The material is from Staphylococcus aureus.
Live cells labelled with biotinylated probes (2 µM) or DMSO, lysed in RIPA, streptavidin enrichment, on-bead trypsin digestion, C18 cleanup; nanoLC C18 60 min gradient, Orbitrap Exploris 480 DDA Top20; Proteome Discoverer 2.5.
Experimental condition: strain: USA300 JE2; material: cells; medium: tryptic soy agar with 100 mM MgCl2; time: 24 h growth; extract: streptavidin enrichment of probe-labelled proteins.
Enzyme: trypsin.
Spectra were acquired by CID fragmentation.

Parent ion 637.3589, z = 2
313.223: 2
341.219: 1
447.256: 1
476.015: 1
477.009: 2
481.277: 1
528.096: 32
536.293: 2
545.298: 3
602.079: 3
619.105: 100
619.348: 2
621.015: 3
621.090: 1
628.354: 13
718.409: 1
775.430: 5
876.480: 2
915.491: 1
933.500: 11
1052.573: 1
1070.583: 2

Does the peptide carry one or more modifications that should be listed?
Modifications to report: none.

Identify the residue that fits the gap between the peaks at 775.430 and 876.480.
The interval measures 101.050 and matches threonine (T), residue mass 101.048.

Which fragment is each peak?
- a4+, 313.22
- b4+, 341.22
- y5+, 447.26
- b6-H2O+, 481.28
- y13-H2O++, 536.29
- y13++, 545.30
- precursor-H2O++, 628.35
- y8+, 718.41
- y9+, 775.43
- y10+, 876.48
- y11-H2O+, 915.49
- y11+, 933.50
- b13-H2O+, 1052.57
- b13+, 1070.58

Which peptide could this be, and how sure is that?
LAGVGTGGTLSGVGK (99%)

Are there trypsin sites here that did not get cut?
Zero missed sites.

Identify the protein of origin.
Cysteine synthase (cysK, P63870), residues 176 to 190.

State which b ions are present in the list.
b4 and b13.

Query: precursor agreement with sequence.
The deviation from the calculated m/z of 637.3592 is -0.4 ppm.